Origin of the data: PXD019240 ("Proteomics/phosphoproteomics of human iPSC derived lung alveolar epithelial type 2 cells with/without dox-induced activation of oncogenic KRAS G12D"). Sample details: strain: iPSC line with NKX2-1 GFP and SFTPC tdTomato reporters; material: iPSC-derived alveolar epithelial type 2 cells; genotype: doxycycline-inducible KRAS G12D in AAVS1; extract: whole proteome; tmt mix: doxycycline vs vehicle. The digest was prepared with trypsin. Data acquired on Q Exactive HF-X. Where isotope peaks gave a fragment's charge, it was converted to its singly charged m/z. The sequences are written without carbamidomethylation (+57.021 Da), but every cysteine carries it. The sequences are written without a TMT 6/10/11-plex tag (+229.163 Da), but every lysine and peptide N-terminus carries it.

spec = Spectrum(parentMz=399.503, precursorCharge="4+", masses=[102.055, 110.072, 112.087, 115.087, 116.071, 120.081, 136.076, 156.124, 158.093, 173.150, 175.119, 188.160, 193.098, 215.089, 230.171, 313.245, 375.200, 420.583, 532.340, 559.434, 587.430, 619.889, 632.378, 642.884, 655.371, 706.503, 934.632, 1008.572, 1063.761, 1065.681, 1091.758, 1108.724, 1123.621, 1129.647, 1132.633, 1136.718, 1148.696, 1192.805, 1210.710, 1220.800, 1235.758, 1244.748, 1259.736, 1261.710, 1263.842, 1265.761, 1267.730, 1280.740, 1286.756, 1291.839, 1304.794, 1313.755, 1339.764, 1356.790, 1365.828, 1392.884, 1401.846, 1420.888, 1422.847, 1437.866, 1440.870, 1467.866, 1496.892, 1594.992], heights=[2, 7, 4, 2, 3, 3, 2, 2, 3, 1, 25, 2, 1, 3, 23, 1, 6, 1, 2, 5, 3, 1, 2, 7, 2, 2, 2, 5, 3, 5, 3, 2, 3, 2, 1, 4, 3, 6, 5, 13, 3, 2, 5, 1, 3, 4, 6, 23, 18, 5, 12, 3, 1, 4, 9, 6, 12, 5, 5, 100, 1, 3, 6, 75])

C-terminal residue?
Arginine, i.e. R.

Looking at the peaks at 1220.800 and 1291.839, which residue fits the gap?
Difference 71.039, in line with alanine (A) (residue mass 71.037).

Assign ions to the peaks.
y1 = 175.119, y3 = 375.200, y6 = 1008.572, b1 = 587.430, b3 = 1091.758, b4 = 1220.800, b5 = 1291.839, b6 = 1420.888, y1-NH3 = 158.093, a1 = 559.434, a2 = 706.503, a3 = 1063.761, a4 = 1192.805, a5 = 1263.842, a6 = 1392.884, p³⁺ = 532.340, p = 1594.992, Imm-E = 102.055, Imm-R-NH3 = 112.087, Imm-F = 120.081, whole tag = 230.171

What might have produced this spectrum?
#1 KFKEAER - confident, 98%

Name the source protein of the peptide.
Chromatin modification-related protein MEAF6 (MEAF6, Q9HAF1), residues 81 to 87.

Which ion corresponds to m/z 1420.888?
The ion b6 accounts for m/z 1420.888: the first 6 residues (KFKEAE), charge 1+.